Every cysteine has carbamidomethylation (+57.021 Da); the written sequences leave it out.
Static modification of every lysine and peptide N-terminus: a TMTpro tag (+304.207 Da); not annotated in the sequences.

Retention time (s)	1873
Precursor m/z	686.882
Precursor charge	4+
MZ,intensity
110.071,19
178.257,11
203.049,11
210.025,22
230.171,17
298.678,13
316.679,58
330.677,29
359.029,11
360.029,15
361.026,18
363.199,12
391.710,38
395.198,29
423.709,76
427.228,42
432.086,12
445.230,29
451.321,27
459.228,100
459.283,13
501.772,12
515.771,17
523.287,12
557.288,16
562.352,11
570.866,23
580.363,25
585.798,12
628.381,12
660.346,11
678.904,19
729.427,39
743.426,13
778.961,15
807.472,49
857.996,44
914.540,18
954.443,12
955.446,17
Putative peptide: M[Oxidation]AHEGALTGVTTDQKEK, secure
Modifications: oxidation on M1; Theoretical neutral mass: 2743.4996 Da; Intensity explained: 62%; Bonds covered: 14 of 16; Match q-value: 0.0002; Measured neutral mass: 2743.499 Da
Peak annotations: 110.071 is H immonium, 330.677 is b3 2+, 395.198 is b4 2+, 423.709 is b5 2+, 451.321 is y1, 459.228 is b6 2+, 515.771 is b7 2+, 523.287 is b2, 557.288 is b8-H2O 2+, 562.352 is y2-H2O, 570.866 is y4 2+, 580.363 is y2, 585.798 is b9-H2O 2+, 628.381 is y5 2+, 660.346 is b3, 678.904 is y6 2+, 729.427 is y7 2+, 778.961 is y8 2+, 807.472 is y9 2+, 857.996 is y10 2+, 914.540 is y11 2+

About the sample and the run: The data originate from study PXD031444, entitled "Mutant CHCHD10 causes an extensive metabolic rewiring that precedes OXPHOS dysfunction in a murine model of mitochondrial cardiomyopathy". Sample from Mus musculus. The study asks how mutant CHCHD10 drives metabolic rewiring and the mitochondrial integrated stress response in the heart before bioenergetic failure. Heart tissue from CHCHD10 knock-in mutant mice and wild-type controls was profiled by proteomics. Recorded for this sample: material: heart. Peptides were produced with trypsin as the protease. The peptide ions were fragmented by HCD; the mass spectrometer was Orbitrap Fusion Lumos.